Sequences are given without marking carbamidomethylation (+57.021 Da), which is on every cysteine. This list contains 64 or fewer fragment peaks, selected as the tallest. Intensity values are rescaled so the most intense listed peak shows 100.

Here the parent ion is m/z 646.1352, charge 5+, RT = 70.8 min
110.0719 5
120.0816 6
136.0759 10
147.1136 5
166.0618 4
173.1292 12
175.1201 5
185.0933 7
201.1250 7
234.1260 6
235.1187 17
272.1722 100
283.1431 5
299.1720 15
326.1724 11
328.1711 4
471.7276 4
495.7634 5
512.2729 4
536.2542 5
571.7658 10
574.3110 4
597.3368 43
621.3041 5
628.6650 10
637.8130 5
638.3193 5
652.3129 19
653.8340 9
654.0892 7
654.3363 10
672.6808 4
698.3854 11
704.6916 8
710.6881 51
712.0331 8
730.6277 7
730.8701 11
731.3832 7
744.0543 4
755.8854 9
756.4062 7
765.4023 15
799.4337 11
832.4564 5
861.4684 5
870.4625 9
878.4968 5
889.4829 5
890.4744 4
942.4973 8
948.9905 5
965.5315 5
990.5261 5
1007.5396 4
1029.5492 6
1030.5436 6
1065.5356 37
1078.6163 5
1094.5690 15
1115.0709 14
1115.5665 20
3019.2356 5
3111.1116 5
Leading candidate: PHSPVHSEAEAVLRPLYMDVQATTPLDPR, almost certain
Calculated mass: 3225.6241 Da; Precursor mass error: +4.8 ppm; Intensity explained: 62%; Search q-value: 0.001; Protein: Cysteine desulfurase (Nfs1, Q9Z1J3); Residues: 46-74; Protein's organism: Mus musculus; Precursor neutral mass: 3225.640 Da
Annotation:
imm(H)	110.0719
imm(Y)	136.0759
y1	175.1201
internal SP	185.0933
b2	235.1187
y2	272.1722
y5²⁺	299.1720
internal PLD	326.1724
b6²⁺	328.1711
b9²⁺	471.7276
b10²⁺	536.2542
b11²⁺	571.7658
b16³⁺	574.3110
y5	597.3368
b12²⁺	621.3041
b17³⁺	628.6650
y6	698.3854
b19³⁺	710.6881
b14²⁺	755.8854
y7	799.4337
y8	870.4625
b17²⁺	942.4973
b19²⁺	1065.5356
b20²⁺	1115.0709
b20²⁺ M+1	1115.5665

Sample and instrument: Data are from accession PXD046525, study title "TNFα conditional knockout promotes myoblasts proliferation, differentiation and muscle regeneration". The biological source of the sample is Mus musculus. The study asks how loss of TNFα in muscle affects myoblast differentiation and which proteins in the TNFα pathway change. Primary myoblasts from floxed control and TNFα conditional knockout mice were differentiated for 2 days, and their nuclear and cytoplasmic proteins were profiled separately. Experimental condition: material: primary myoblasts; genotype: floxed control (Tnf flox); time: 2 days differentiation; extract: cytoplasmic protein fraction. Proteins were proteolysed with trypsin. The instrument was Orbitrap Exploris 480, and the fragmentation method was HCD.